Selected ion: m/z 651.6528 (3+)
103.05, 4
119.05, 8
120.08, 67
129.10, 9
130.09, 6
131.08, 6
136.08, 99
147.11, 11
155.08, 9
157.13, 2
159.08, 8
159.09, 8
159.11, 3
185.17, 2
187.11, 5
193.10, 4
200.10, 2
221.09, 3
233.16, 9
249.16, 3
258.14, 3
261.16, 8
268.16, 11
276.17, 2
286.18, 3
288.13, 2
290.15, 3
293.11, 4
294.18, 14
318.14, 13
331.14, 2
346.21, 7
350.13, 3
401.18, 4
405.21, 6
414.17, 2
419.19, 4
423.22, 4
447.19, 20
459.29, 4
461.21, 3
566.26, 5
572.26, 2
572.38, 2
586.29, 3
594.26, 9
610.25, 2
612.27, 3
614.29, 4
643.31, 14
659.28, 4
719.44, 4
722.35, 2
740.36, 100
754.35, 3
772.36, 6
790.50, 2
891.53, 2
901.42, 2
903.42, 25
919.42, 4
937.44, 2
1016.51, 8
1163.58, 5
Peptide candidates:
  ASSGWTSIFIYPGYEFK: near certain
Mods: none | Formula: C95H129N19O26 | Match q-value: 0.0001 | From protein: S-adenosylmethionine:tRNA ribosyltransferase-isomerase (queA, O32054) | Organism: Bacillus subtilis
Identified fragments:
740.36 → y6
136.08 → imm Y
120.08 → imm F
903.42 → y7
447.19 → int. PGYE
294.18 → y2
643.31 → y5
318.14 → int. YPG
147.11 → y1
233.16 → int. IF-CO
129.10 → y1-H2O
594.26 → int. PGYEF
155.08 → int. PG
1016.51 → y8
261.16 → int. IF
159.08 → b2
159.09 → imm W
772.36 → b8-H2O
405.21 → y3-H2O
130.09 → y1-NH3
131.08 → a2
1163.58 → y9
293.11 → int. YE
193.10 → int. GY-CO
919.42 → b9-H2O
423.22 → y3
659.28 → b7-H2O
586.29 → y4
350.13 → int. GYE
221.09 → int. GY
288.13 → int. WT
276.17 → y2-H2O
722.35 → y6-H2O
331.14 → int. SGW
937.44 → b9

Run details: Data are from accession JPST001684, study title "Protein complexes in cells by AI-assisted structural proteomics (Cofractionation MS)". The sample was obtained from Bacillus subtilis subsp. subtilis str. 168. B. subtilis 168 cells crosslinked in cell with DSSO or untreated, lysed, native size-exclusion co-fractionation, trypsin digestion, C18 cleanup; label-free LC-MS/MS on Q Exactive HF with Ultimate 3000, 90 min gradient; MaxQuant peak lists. Conditions of this sample: strain: 168. enzyme=trypsin.